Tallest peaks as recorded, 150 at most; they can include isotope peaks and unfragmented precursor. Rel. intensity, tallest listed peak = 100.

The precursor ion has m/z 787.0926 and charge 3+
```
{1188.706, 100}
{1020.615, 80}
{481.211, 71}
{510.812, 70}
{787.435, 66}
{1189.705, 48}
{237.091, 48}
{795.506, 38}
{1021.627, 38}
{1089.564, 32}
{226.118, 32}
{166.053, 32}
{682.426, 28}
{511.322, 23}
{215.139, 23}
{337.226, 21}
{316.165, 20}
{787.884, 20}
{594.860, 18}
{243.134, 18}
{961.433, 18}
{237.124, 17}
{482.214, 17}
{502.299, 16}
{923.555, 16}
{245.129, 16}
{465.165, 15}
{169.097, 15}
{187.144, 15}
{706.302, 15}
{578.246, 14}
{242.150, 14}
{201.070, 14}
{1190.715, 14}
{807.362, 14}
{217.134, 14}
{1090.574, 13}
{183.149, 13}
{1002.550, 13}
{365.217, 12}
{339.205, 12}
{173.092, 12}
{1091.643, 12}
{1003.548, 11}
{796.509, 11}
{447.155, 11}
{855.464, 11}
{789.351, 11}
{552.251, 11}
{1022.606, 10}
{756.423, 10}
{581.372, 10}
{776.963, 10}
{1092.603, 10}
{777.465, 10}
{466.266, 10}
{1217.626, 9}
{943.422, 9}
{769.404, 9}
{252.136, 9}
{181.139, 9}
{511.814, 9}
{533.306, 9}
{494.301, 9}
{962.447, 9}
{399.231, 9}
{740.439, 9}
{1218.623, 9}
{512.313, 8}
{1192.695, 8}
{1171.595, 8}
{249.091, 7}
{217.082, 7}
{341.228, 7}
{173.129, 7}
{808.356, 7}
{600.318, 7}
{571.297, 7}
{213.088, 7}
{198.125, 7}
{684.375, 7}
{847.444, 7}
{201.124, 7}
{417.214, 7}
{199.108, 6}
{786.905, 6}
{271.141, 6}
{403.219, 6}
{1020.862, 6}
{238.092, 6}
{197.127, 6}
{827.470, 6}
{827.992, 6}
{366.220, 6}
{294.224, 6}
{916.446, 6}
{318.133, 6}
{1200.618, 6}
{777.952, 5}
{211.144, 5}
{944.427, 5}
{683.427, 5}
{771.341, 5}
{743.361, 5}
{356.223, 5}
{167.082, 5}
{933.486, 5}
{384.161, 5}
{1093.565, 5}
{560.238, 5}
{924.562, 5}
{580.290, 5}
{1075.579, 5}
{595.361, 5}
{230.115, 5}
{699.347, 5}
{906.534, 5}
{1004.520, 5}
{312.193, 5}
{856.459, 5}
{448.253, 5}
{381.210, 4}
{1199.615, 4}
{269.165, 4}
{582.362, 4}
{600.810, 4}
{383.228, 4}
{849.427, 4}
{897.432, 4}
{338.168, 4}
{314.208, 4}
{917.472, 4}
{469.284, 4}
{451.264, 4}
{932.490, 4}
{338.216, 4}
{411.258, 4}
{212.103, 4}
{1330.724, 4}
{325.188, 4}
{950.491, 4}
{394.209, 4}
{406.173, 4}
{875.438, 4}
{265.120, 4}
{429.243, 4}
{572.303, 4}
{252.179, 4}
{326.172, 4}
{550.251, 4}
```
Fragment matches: y1 +R(+6.02) (181.139) | y2 +L (294.224) | y5 +STV (581.372) | y6 +T (682.426) | y7 +L (795.506) | y8 +Q (923.555) | y9 +P (1020.615) | y9^2+ (510.812) | y10 +A (1091.643) | y11 +P (1188.706) | y11^2+ (594.860) | y15^2+ (776.963) | b2 +TD (217.082) | b3 +T (318.133) | b4 +M(+15.99) (465.165) | b5 +I (578.246) | b6 +Q (706.302) | b7 +T (807.362) | b9 +PG (961.433) | y8-17 (906.534) | y9-17^2+ (502.299) | b4-18 (447.155) | b5-18 (560.238) | b7-64 (743.361) | b7-18 (789.351) | b9-64 (897.432) | b9-18 (943.422) | a5 (550.251) | internal PGP (252.136) | internal TVL (314.208) | internal PQL (339.205) | internal PGPL (365.217) | internal PAPQ (394.209) | internal LTST (403.219) | internal PGPLPA (533.306) | internal PGPL M+1 (366.220) | y11^2+ M+1 (595.361) | y6 M+1 (683.427) | y15^2+ M+1 (777.465) | y7 M+1 (796.509) | y8 M+1 (924.562) | b9-18 M+1 (944.427) | y9 M+1 (1021.627) | y11 M+1 (1189.705) | y11 M+2 (1190.715)
Ranking:
* TDTM(+15.99)IQTPGPLPAPQLTSTVLR(+6.02) (very strong, 99%)
Modified residues: oxidation on M4 and a heavy SILAC label on R22
Elemental formula: C96[13C]6H173N27O34S
Error: -0.0 ppm
Explained intensity: 42%
Bond coverage: 16 of 21
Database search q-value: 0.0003
Order taken from the database: T1-D2, P8-G9, P10-L11, S18-V20

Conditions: Sample organism: Homo sapiens. Recorded for this sample: strain: HAP1; material: cells; dose: 5 µM; time: 4 hours; extract: diGly (ubiquitin remnant) peptide enrichment. Cleaved with trypsin. Acquisition details: instrument Q Exactive Plus, fragmentation HCD.